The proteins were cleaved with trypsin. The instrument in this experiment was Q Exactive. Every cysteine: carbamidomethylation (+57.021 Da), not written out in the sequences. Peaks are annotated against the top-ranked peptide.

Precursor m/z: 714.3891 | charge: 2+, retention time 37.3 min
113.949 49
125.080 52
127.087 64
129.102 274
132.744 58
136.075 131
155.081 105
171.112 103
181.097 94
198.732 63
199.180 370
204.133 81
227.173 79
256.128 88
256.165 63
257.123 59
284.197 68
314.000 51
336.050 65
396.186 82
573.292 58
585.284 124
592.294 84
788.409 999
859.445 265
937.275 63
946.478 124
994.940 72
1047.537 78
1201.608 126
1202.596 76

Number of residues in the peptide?
Peptide length = 15 residues.

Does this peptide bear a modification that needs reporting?
Nope.

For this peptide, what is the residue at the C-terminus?
Lysine (K)

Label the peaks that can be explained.
127.087 internal-GP-CO, 129.102 y1-H2O, 155.081 internal-GP, 171.112 internal-LG, 199.180 a2, 204.133 y2, 227.173 b2, 256.128 internal-GPT, 284.197 b3, 585.284 internal-PVTTAD, 592.294 y6, 788.409 y8, 859.445 y9, 946.478 y10, 1047.537 y11, 1201.608 y13

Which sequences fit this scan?
* LLGPTSAPVTTADGK | high, 99%

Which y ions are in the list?
y2, y6, y8, y9, y10, y11 and y13.